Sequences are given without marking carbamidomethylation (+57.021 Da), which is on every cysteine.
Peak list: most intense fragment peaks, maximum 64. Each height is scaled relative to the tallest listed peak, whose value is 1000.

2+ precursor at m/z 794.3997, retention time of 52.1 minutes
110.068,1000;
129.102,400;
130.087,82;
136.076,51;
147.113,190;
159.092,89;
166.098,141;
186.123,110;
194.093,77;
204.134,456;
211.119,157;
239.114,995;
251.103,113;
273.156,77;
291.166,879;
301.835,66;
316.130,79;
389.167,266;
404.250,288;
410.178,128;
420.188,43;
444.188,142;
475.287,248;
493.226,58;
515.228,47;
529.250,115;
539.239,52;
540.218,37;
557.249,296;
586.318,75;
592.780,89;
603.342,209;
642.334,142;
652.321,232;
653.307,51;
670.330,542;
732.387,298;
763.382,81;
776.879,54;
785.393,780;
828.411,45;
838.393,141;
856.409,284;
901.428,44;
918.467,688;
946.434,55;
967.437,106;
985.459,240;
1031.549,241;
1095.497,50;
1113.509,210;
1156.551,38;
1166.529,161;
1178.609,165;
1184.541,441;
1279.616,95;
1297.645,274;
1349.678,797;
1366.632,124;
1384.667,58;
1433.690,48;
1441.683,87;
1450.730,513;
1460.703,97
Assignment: HTGNFIWEQALSGK
Assignment confidence: 99%
Alternatives: none
Cleavages seen: 12 of 13 | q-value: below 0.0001 | Source protein: Uncharacterized protein (SMACR_04104, A0A8S8ZM14) | Organism: Sordaria macrospora
Peak labels: y1 = 147.113, y2 = 204.134, y3 = 291.166, y4 = 404.250, y5 = 475.287, y6 = 603.342, y7 = 732.387, y8 = 918.467, y9 = 1031.549, y10 = 1178.609, y12 = 1349.678, y13 = 1450.730, b2 = 239.114, b4 = 410.178, b5 = 557.249, b6 = 670.330, b7 = 856.409, b8 = 985.459, b8++ = 493.226, b9 = 1113.509, b10 = 1184.541, b10++ = 592.780, b12 = 1384.667, b13 = 1441.683, y1-H2O = 129.102, y1-NH3 = 130.087, y2-H2O = 186.123, y3-H2O = 273.156, y6-NH3 = 586.318, b5-H2O = 539.239, b5-NH3 = 540.218, b6-H2O = 652.321, b6-NH3 = 653.307, b7-H2O = 838.393, b8-H2O = 967.437, b9-H2O = 1095.497, b10-H2O = 1166.529, b11-H2O = 1279.616, a2 = 211.119, a5 = 529.250, a6 = 642.334, a7 = 828.411, a10 = 1156.551, parent-H2O++ = 785.393, internal WE = 316.130, internal TGNF = 420.188, internal WEQ = 444.188, internal WEQA = 515.228, Imm-W = 159.092

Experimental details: Derived from Sordaria macrospora. Recorded for this sample: strain: R19027 (wild type); genotype: wild type; genome: PRJNA391581; material: mycelium; time: 7 days; medium: BMM liquid medium; method: trypsin digestion, pH 8. The protease here was trypsin.